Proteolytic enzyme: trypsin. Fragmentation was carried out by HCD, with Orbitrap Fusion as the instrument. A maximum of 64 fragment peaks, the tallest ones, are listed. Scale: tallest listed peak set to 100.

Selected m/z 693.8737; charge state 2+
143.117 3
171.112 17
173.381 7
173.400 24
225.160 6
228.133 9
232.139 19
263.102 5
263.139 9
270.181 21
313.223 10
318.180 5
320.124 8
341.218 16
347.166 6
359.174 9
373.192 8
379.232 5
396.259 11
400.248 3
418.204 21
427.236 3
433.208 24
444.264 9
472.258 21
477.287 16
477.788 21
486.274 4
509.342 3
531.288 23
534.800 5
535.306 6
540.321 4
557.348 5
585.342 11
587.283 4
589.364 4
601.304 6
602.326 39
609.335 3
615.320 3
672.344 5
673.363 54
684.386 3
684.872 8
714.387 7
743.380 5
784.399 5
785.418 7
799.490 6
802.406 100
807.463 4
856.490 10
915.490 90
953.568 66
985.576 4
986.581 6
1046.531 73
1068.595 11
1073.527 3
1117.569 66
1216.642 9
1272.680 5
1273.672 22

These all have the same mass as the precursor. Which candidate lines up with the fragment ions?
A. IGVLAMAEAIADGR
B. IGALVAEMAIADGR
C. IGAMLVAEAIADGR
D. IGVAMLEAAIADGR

Option D: IGVAMLEAAIADGR. Matched b and y ion counts: 13 for A, 9 for B, 13 for C and 18 for D.

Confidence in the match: firm, 99%
Assigned peaks:
a_2: 143.12
b_2: 171.11
internal GVA: 228.13
y_2: 232.14
b_3: 270.18
a_4: 313.22
b_4: 341.22
y_3: 347.17
internal GVAM: 359.17
y_4: 418.20
a_5: 444.26
b_5: 472.26
y_5: 531.29
a_6: 557.35
b_6: 585.34
y_6: 602.33
y_7: 673.36
precursor-H2O++: 684.87
b_7: 714.39
y_8-H2O: 784.40
b_8: 785.42
y_8: 802.41
y_9: 915.49
y_10: 1046.53
y_11: 1117.57
y_12: 1216.64